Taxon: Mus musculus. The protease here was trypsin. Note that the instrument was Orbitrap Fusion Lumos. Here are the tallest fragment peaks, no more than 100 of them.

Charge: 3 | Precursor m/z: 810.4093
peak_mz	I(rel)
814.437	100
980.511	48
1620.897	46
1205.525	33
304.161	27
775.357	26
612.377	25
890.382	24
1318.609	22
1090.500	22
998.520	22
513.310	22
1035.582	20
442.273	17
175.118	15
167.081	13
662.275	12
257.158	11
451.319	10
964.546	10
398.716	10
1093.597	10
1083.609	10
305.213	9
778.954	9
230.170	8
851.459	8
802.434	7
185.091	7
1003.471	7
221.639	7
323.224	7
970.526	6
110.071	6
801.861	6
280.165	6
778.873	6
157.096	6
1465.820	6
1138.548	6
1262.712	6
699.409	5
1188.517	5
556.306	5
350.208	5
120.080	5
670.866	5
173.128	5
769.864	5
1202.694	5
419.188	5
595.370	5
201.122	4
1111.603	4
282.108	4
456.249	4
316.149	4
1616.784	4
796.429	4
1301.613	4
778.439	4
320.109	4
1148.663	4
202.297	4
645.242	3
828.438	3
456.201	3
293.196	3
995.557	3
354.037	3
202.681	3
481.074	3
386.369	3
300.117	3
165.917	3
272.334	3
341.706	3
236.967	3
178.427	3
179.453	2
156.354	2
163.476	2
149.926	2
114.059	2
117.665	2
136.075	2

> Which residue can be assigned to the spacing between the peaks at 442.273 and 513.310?
A gap of 71.037 fits alanine (A), residue mass 71.037.

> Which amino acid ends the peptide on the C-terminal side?
Arginine (R).

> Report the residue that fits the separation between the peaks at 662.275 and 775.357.
Here the gap is 113.082, a match for leucine or isoleucine (L/I) with its residue mass of 113.084.

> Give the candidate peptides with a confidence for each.
1. [+304.2071]-HAVSDPSILDSLDLNEDER | 0.99

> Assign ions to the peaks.
175.118: y1, 304.161: y2, 419.188: y3, 662.275: y5, 775.357: y6, 890.382: y7, 1003.471: y8, 1090.500: y9, 1205.525: y10, 1318.609: y11, 442.273: b1, 221.639: b1++, 513.310: b2, 257.158: b2++, 612.377: b3, 699.409: b4, 350.208: b4++, 814.437: b5, 456.249: b6++, 998.520: b7, 1111.603: b8, 556.306: b8++, 645.242: y5-NH3, 796.429: b5-H2O, 398.716: b5-H2O++, 980.511: b7-H2O, 1093.597: b8-H2O, 970.526: a7, 1083.609: a8, 157.096: int. PS-CO, 167.081: int. PS-H2O, 173.128: int. SI-CO, 185.091: int. PS, 201.122: int. SI, 282.108: int. SDP-H2O, 300.117: int. SDP, 316.149: int. LDS, 110.071: immonium H, 305.213: intact tag

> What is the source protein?
Eukaryotic translation initiation factor 2 subunit 1 (Eif2s1, Q6ZWX6), residues 155 to 173.